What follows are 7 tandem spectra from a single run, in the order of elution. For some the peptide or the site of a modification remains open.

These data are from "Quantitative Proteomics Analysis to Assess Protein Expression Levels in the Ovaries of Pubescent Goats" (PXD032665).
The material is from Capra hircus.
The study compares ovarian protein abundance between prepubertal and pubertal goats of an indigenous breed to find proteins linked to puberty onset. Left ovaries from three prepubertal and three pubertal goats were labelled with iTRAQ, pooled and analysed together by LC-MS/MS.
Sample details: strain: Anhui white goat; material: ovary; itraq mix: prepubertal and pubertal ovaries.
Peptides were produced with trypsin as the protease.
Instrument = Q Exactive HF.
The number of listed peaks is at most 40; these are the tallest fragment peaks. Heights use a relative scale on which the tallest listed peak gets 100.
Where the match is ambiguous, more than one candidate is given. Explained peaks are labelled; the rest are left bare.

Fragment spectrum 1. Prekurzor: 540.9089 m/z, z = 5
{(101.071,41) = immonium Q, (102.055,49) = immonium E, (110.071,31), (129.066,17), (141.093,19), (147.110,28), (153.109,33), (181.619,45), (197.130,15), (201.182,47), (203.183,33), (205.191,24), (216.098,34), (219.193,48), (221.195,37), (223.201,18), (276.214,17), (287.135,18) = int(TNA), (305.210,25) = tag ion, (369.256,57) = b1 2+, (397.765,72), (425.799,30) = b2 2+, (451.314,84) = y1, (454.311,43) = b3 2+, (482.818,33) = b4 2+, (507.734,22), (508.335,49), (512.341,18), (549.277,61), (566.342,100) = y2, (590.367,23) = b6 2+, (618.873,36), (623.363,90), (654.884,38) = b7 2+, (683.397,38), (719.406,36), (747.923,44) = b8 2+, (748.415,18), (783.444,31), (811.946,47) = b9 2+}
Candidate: [iTRAQ8plex]-K[iTRAQ8plex]LGGSQEE[Carbamidomethyl]QITNAIDK[iTRAQ8plex]
Assignment confidence: long shot, 25%
Also possible: [iTRAQ8plex]-K[iTRAQ8plex]LGGSQE[Carbamidomethyl]EQITNAIDK[iTRAQ8plex], long shot, 25%; [iTRAQ8plex]-K[iTRAQ8plex]LGGSQEEQITNAID[Carbamidomethyl]K[iTRAQ8plex], long shot, 20%

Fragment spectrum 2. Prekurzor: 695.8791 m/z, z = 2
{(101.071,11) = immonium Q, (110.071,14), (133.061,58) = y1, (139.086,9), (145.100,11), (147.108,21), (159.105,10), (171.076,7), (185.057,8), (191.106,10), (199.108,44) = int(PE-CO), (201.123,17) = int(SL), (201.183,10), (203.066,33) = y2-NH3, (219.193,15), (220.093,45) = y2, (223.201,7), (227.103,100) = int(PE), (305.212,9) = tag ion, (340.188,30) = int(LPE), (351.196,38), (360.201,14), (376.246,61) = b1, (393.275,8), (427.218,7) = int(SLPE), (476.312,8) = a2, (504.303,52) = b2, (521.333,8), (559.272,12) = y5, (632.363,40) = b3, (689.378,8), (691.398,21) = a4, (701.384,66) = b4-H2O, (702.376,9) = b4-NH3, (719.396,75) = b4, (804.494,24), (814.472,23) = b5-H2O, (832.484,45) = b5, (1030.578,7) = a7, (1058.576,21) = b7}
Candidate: [iTRAQ8plex]-AQQSLPELSN
Assignment confidence: near certain, 99%
Modifications: an iTRAQ 8-plex tag on the N-terminus
Formula: C52[13C]7H99N16[15N]O21
Precursor mass error: +2.1 ppm
Bonds covered: 8 of 9
Residues the ladder does not order: P6-E7

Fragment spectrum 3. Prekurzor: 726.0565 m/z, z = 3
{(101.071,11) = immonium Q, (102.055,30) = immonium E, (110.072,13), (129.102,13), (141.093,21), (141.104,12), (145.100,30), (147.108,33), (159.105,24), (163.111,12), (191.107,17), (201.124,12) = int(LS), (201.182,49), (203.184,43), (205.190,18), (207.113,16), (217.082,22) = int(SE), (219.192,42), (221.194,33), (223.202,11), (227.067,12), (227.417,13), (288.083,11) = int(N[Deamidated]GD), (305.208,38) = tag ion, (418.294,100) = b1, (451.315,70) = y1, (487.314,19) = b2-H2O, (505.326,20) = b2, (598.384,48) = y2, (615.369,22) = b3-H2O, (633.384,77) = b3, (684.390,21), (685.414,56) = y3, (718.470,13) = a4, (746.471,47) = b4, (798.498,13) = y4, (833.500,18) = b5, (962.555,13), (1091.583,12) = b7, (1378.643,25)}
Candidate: [iTRAQ8plex]-ISQLSEEN[Deamidated]GDLSFK[iTRAQ8plex]
Assignment confidence: very likely, 90%
Modifications: an iTRAQ 8-plex tag on the N-terminus, deamidation on N8 and an iTRAQ 8-plex tag on K14
Formula: C81[13C]14H154N22[15N]2O33
Precursor mass error: -2.0 ppm
Bonds covered: 10 of 13
Residues the ladder does not order: N8-D10

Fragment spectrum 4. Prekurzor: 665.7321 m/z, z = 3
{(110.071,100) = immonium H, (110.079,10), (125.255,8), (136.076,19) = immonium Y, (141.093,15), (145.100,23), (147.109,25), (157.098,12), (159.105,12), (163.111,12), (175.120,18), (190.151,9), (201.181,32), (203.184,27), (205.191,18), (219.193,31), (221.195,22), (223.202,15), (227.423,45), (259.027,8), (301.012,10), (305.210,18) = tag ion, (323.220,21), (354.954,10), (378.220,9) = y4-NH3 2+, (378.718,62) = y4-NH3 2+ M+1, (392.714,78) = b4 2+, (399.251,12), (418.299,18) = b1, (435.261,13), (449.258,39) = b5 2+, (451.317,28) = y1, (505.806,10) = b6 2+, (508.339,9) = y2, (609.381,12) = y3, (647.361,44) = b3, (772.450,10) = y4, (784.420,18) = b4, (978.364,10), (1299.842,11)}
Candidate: [iTRAQ8plex]-LNDHLLLVYTGK[iTRAQ8plex] as its M+1 isotope
Assignment confidence: near certain, 99%
Modifications: an iTRAQ 8-plex tag on the N-terminus and an iTRAQ 8-plex tag on K12
Formula: C78[13C]14H152N22[15N]2O24
Bonds covered: 9 of 11
Residues the ladder does not order: N2-D3, L7-V8

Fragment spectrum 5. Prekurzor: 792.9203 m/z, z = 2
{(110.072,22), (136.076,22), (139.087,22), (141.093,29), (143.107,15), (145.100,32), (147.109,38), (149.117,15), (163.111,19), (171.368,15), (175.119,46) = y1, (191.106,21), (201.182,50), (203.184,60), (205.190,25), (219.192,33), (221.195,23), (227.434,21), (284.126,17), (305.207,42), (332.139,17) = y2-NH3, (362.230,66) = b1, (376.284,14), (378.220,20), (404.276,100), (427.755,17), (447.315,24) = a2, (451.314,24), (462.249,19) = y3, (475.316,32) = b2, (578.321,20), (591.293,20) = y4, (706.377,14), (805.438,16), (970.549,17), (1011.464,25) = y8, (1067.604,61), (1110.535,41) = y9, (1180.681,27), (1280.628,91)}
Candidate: [iTRAQ8plex]-GIVGSFEELC[Propionamide]R
Assignment confidence: likely, 75%

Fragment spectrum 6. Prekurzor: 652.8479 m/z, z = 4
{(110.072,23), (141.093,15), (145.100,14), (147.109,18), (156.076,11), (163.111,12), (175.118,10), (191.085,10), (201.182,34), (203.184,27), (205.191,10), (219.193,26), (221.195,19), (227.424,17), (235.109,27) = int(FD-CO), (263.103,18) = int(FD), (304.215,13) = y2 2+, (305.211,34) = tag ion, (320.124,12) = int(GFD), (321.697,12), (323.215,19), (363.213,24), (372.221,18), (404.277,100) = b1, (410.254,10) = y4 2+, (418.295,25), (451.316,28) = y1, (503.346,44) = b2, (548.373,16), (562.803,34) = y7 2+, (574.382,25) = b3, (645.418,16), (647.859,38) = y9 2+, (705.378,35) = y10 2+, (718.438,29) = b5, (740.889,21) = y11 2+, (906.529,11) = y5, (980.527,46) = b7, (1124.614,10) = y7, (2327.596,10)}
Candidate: [iTRAQ8plex]-VVASGFDFAN[Deamidated]GISMSPDRK[iTRAQ8plex] as its M+1 isotope
Assignment confidence: very likely, 90%
Modifications: an iTRAQ 8-plex tag on the N-terminus, deamidation on N10 and an iTRAQ 8-plex tag on K19
Formula: C101[13C]14H183N29[15N]2O35S
Bonds covered: 13 of 18
Residues the ladder does not order: S4-G5, F6-D7, G11-I12, S13-M14, P16-D17

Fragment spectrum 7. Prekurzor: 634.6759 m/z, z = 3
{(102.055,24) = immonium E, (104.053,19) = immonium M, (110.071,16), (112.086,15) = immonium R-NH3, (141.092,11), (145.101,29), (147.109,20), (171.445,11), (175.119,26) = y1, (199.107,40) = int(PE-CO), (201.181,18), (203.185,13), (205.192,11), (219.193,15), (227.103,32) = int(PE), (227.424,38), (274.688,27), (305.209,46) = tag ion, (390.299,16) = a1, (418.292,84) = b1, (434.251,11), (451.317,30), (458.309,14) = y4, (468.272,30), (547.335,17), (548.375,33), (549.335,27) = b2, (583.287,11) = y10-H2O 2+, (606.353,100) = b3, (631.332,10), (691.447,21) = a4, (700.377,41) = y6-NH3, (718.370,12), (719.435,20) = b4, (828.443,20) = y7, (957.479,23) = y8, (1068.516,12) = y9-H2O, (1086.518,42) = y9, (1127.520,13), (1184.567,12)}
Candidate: [iTRAQ8plex]-IMGIPEEE[Dehydrated]QMGLLR
Assignment confidence: likely, 75%
Also possible: [iTRAQ8plex]-IMGIPEE[Dehydrated]EQMGLLR, long shot, 10%